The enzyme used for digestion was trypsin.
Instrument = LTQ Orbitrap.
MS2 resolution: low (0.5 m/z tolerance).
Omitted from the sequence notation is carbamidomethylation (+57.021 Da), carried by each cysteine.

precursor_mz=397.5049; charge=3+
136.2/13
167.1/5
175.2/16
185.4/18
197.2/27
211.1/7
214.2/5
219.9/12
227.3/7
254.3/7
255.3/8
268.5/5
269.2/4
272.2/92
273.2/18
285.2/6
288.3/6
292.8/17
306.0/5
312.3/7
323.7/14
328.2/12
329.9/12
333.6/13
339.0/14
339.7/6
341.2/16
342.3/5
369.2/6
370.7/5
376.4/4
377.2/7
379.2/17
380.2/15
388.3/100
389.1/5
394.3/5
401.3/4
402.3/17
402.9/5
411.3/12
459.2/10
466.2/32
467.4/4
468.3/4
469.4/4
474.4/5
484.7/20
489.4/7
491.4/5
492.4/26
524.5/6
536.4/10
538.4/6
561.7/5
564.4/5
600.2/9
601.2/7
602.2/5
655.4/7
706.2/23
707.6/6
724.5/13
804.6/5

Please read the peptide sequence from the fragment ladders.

Precursor m/z 397.5049, charge 3+, neutral mass 1189.493 Da.

In the y series, reading runs from the C-terminus and begins at water plus a proton (19.018):
y1 175.2: +156.2 = R
y2 272.2: +97.0 = P
y3 369.2: +97.0 = P
y? 536.4: +167.2 = a stretch that the mass alone does not identify
From: last y ion; to: whole peptide (MH+); difference: 654.1 = a stretch that the mass alone does not identify

b series, read from the N-terminus, starting from a proton (1.007):
b2 214.2: +213.2 = a gap that fits G + R, or N + V (order open)
b3 377.2: +163.0 = Y
b4 492.4: +115.2 = D
b5 655.4: +163.0 = Y

These steps get as far as [213.2 Da]YDY[167.2 Da]PPR, leaving the gaps open.

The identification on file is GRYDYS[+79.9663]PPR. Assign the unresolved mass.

213.2 Da is GR, whose residues add up to 213.123.
167.2 Da is S[+79.9663], whose residues add up to 166.998.
Its calculated mass is 1189.492 Da, and the precursor gives 1189.493.

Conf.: 0.98
Fragment annotation: 136.2 is immonium Y, 175.2 is y1, 185.4 is y3^2+, 197.2 is b2-NH3, 214.2 is b2, 219.9 is y4-H3PO4^2+, 254.3 is y2-H2O, 255.3 is y2-NH3, 272.2 is y2, 328.2 is b5^2+, 341.2 is y5-H2O^2+, 369.2 is y3, 377.2 is b3, 411.3 is b7-H3PO4^2+, 489.4 is y7^2+, 492.4 is b4, 536.4 is y4, 655.4 is b5, 724.5 is b6-H3PO4